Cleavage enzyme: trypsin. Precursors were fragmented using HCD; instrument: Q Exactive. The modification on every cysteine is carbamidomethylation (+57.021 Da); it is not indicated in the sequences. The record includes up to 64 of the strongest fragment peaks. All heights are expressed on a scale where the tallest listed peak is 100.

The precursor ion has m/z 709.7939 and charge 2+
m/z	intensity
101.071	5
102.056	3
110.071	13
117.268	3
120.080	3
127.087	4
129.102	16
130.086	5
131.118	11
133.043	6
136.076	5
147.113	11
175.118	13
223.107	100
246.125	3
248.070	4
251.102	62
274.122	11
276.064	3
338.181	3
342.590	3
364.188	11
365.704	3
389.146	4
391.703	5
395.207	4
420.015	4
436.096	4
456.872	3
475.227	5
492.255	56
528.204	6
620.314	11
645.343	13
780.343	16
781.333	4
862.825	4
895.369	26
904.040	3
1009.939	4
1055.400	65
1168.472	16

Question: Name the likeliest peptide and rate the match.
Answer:
  SYICDCQPGYR	99%

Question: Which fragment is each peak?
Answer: a2 at 223.107 | y8 at 1055.400 | b2 at 251.102 | y4 at 492.255 | y7 at 895.369 | y6 at 780.343 | y1 at 175.118 | b3 at 364.188 | internal-IC at 274.122 | y5 at 620.314 | Imm-C(cam) at 133.043 | y8²⁺ at 528.204 | y4-NH3 at 475.227 | Imm-Y at 136.076 | Imm-Q at 101.071 | internal-ICD at 389.146 | internal-CDC at 436.096 | internal-CD-CO at 248.070 | y3 at 395.207 | internal-CD at 276.064 | internal-IC-CO at 246.125 | y2 at 338.181

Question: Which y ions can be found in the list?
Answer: y1, y2, y3, y4, y5, y6, y7 and y8.

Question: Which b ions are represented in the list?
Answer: b2 and b3.